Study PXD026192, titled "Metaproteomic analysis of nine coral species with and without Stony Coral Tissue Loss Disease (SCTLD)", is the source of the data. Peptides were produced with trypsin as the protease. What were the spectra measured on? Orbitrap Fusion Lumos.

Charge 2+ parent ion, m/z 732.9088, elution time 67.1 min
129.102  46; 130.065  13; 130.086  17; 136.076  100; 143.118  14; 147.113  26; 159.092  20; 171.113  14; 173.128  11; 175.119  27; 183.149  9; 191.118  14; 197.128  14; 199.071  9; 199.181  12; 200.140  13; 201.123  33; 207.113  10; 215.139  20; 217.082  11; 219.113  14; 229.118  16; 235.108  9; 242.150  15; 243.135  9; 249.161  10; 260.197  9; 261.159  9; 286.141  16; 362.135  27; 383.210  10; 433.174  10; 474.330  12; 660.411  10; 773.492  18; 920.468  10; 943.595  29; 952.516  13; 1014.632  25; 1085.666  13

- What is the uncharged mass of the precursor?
  M = (m/z − 1.00728) × 2 = 1463.803 Da.

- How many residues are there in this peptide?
  The peptide is 13 residues long.

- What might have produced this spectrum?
  ESYAAGILWTIIK
Assignment confidence: 99%

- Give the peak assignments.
  y1 = 147.113, y2 = 260.197, y4 = 474.330, y5 = 660.411, y6 = 773.492, y8 = 943.595, y9 = 1014.632, y10 = 1085.666, b2 = 217.082, y1-18 = 129.102, y1-17 = 130.086, b2-18 = 199.071, b3-18 = 362.135, b4-18 = 433.174, int(GI-28) = 143.118, int(GI) = 171.113, int(TI-18) = 197.128, int(YA-28) = 207.113, int(TI) = 215.139, int(YA) = 235.108, int(AGI) = 242.150, Y immonium = 136.076, W immonium = 159.092

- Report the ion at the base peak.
  The ion Y immonium gives the peak at m/z 136.076; it corresponds to the immonium ion of tyrosine.

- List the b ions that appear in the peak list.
  b2.

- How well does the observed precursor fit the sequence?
  Calculation gives m/z 732.9085, hence an error of +0.4 ppm.

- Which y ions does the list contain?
  y1, y2, y4, y5, y6, y8, y9 and y10.